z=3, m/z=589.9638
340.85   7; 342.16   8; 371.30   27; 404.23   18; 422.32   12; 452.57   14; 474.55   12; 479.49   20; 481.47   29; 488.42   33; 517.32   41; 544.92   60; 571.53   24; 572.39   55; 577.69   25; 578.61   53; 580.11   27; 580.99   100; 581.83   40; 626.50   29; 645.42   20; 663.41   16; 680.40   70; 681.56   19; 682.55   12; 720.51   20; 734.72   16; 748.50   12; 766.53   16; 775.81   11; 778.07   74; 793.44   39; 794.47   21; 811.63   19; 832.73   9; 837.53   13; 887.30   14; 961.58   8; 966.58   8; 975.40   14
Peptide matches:
1. [Acetyl]-EKYETNPALYGELAK, probability 65%
2. something else, probability 35%
Observed mass: 1766.870 Da
Ions assigned:
y6 680.40
b9²⁺ 544.92
y5 517.32
y7 793.44
b8²⁺ 488.42
y9²⁺ 481.47
b10²⁺ 626.50
y7 13C 794.47
b14²⁺ 811.63
y6 13C 681.56
b6²⁺ 404.23
y6-NH3 663.41
b8 975.40
b13²⁺ 775.81
y9 961.58
y6²⁺ 340.85

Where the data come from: Sample: Arabidopsis thaliana. Protease for the digest: trypsin. These spectra were measured on LTQ Orbitrap Velos. Fragment masses are of low resolution, good to about 0.5 m/z.